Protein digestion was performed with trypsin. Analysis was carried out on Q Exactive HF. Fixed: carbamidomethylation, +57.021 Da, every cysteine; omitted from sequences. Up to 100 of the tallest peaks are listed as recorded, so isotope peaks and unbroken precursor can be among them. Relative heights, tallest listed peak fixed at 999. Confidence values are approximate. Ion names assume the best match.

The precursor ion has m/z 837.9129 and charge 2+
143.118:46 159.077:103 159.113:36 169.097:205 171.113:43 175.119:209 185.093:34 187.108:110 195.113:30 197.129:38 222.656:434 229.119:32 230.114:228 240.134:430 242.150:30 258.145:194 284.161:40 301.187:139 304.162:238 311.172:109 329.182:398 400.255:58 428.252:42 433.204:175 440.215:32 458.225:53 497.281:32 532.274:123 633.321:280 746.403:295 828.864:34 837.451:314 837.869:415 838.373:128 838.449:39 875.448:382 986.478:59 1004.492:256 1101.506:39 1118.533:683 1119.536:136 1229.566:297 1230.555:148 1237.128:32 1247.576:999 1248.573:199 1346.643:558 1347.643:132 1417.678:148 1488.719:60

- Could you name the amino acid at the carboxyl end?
  That is arginine (R).

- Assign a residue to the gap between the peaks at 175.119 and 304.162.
  With a residue mass of 129.043, glutamate (E) matches the gap of 129.043.

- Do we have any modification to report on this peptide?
  Nope.

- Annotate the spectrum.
  y1: 175.119
y2: 304.162
y3: 433.204
y4: 532.274
y5: 633.321
y6: 746.403
y7: 875.448
y8: 1004.492
y9: 1118.533
y10: 1247.576
y11: 1346.643
y12: 1417.678
y13: 1488.719
b2: 187.108
b3: 258.145
b4: 329.182
b5: 428.252
y8-18: 986.478
y9-17: 1101.506
y10-18: 1229.566
y10-17: 1230.555
b2-18: 169.097
b3-18: 240.134
b4-18: 311.172
a2: 159.113
a4: 301.187
a5: 400.255
int AV-28: 143.118
int SA: 159.077
int AV: 171.113
int VE: 229.119
int SAA: 230.114
int AAV: 242.150
y9 M+1: 1119.536
y10 M+1: 1248.573
y11 M+1: 1347.643

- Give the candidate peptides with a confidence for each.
  VSAAVENEELTVEER (confidence 99%)

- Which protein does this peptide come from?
  14-3-3-like protein A (KK1_005196, A0A151TZY1), residues 34 to 48.

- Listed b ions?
  b2, b3, b4 and b5.

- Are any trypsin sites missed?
  Zero missed sites.

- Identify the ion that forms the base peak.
  m/z 1247.576: y10, the last 10 residues (ENEELTVEER), charge 1+.